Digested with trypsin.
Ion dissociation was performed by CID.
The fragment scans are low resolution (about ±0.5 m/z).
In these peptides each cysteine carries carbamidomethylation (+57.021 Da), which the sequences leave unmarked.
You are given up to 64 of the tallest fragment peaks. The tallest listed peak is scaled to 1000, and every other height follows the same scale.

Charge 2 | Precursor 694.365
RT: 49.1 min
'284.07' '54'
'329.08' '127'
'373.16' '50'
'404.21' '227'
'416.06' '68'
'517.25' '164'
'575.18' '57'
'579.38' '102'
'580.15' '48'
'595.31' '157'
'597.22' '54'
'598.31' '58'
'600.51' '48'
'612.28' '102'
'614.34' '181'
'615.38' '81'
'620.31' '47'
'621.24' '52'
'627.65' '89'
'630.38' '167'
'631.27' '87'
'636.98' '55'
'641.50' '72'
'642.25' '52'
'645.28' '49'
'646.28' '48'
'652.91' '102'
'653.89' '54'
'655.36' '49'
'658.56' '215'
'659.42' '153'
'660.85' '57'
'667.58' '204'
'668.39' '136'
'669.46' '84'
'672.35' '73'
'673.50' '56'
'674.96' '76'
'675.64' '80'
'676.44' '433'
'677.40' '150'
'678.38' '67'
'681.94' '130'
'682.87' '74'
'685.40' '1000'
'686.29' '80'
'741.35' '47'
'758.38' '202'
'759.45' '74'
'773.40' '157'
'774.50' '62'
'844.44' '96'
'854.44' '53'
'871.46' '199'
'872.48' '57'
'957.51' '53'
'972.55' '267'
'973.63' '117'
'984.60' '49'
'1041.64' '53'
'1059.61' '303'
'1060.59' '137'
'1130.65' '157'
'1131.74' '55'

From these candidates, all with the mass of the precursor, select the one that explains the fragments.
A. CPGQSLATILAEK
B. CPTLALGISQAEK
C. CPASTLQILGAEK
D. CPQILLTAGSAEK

Chosen: C (CPASTLQILGAEK).

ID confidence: 99%
Peak labels: 685.40 (prec-H2O++); 1059.61 (y10); 972.55 (y9); 404.21 (y4); 758.38 (b7 or y7); 871.46 (b8 or y8); 614.34 (y12++); 630.38 (y6); 517.25 (b5 or y5); 1130.65 (y11); 1060.59 (y10 isotope); 329.08 (b3); 973.63 (y9 isotope); 612.28 (b6-H2O); 631.27 (y6 isotope); 416.06 (b4); 1131.74 (y11 isotope); 984.60 (b9)